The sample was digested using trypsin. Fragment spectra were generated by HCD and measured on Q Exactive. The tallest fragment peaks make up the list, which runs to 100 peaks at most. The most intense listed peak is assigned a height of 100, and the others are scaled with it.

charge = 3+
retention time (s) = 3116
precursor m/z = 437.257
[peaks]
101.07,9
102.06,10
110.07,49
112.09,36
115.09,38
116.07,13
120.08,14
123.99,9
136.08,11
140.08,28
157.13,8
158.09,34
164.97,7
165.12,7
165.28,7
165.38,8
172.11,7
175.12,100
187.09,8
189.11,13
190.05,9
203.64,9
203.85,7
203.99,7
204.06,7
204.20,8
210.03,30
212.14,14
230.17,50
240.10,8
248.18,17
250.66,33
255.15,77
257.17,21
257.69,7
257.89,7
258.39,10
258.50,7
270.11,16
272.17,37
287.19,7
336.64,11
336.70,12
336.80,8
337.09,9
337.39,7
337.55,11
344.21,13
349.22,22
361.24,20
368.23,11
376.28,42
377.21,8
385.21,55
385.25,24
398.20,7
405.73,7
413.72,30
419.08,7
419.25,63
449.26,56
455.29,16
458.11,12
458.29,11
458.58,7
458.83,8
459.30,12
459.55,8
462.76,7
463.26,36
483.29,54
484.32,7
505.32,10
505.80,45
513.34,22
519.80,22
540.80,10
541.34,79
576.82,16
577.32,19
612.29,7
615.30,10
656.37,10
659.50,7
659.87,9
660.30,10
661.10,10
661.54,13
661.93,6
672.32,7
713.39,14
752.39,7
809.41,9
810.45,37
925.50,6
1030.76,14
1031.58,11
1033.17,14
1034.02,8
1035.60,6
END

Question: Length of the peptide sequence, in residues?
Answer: It has 11 residues.

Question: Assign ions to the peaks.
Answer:
112.09 Imm-R-17
158.09 y(1)-17
175.12 y(1)
230.17 intact tag
250.66 b(3)(2+)
255.15 y(2)-17
270.11 internal PGD
272.17 y(2)
287.19 b(1)
344.21 b(2)
368.23 y(3)-17
385.21 b(6)(2+)
385.25 y(3)
405.73 y(8)(2+)
413.72 b(7)(2+)
463.26 b(8)(2+)
483.29 b(3)-17
484.32 y(4)
519.80 b(9)(2+)
541.34 y(5)
656.37 y(6)
713.39 y(7)
752.39 b(6)-17
809.41 b(7)-17
810.45 y(8)
925.50 b(8)

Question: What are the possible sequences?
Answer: [TMT6plex]-GGRPGDGVLPR, firm

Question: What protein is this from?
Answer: CST complex subunit CTC1 (Ctc1, Q5SUQ9), residues 98 to 108.

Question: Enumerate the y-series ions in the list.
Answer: y1, y2, y3, y4, y5, y6, y7 and y8.

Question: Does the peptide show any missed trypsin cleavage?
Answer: Missed cleavages: none.